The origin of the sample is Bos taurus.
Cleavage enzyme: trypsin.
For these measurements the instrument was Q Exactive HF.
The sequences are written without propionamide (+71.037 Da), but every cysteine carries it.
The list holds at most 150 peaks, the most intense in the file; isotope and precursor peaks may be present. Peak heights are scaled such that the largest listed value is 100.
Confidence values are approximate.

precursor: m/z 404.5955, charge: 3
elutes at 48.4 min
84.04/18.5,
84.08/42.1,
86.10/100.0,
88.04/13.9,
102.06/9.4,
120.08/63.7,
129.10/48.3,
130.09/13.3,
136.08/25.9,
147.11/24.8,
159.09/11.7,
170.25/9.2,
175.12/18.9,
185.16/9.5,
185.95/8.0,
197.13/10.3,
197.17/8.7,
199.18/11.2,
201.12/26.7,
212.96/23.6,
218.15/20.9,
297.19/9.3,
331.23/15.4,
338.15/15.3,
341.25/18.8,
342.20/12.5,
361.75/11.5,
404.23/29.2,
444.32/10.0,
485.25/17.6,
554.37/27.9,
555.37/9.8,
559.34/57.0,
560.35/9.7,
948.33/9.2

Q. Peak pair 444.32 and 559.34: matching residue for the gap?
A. Here the gap is 115.02, a match for aspartate (D) with its residue mass of 115.03.

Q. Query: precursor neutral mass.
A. Neutral mass = 3 × (m/z − 1.00728) = 1210.765 Da.

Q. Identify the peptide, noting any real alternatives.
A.
#1 KVIVGGVDLLAK [0.99]

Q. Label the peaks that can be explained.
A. 147.11 y1 +K, 218.15 y2 +A, 331.23 y3 +L, 444.32 y4 +L, 559.34 y5 +D, 341.25 b3 +KVI, 554.37 b6 +VGG, 129.10 y1-H2O, 130.09 y1-NH3, 201.12 y2-NH3, 342.20 internal DLL, 84.08 K-NH3 immonium, 86.10 L/I immonium, 88.04 D immonium, 555.37 b6 M+1

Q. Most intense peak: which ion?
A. The signal at m/z 86.10 corresponds to L/I immonium, namely the immonium ion of leucine or isoleucine.

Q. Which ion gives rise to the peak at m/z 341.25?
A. The m/z 341.25 peak is b3, meaning the first 3 residues (KVI), charge 1+.